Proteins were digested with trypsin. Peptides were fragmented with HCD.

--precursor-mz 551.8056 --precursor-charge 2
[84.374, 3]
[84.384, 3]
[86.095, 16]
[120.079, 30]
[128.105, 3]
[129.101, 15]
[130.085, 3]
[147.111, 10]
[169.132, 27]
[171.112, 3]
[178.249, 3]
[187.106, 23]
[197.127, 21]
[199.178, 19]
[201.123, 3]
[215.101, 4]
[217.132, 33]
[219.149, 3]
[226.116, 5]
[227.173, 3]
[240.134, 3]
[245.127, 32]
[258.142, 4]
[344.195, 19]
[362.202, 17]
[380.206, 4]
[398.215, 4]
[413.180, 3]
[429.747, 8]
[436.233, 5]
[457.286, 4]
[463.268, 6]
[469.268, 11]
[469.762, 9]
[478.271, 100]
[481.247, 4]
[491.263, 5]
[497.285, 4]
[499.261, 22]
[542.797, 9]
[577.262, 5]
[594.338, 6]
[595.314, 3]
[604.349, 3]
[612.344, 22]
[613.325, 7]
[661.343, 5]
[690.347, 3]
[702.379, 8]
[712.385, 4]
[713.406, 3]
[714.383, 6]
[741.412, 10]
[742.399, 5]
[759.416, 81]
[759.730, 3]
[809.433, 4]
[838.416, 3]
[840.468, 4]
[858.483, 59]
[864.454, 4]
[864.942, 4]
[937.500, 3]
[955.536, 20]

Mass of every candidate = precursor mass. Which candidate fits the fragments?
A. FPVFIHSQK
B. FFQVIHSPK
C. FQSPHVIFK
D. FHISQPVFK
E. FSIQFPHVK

It's A: FPVFIHSQK. A count of matched b and y ions gives 15 for A, 3 for B, 4 for C, 5 for D and 3 for E.

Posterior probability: 0.99
Marked peaks:
- y8++, 478.27
- y6, 759.42
- y7, 858.48
- a2, 217.13
- b2, 245.13
- immonium F, 120.08
- int PV-CO, 169.13
- y4, 499.26
- y5, 612.34
- int PV, 197.13
- y8, 955.54
- b3, 344.20
- y3, 362.20
- immonium L/I, 86.10
- y1-H2O, 129.10
- y8-H2O++, 469.27
- y1, 147.11
- b6, 741.41
- precursor-H2O++, 542.80
- y8-NH3++, 469.76
- y7++, 429.75
- y5-H2O, 594.34
- a4, 463.27
- b4, 491.26
- y6-NH3, 742.40
- y7-H2O, 840.47
- y2-NH3, 258.14
- y4-H2O, 481.25
- y6++, 380.21
- int FIH, 398.22
- int VFIH, 497.29
- a6, 713.41
- b5, 604.35
- y1-NH3, 130.09
- y5-NH3, 595.31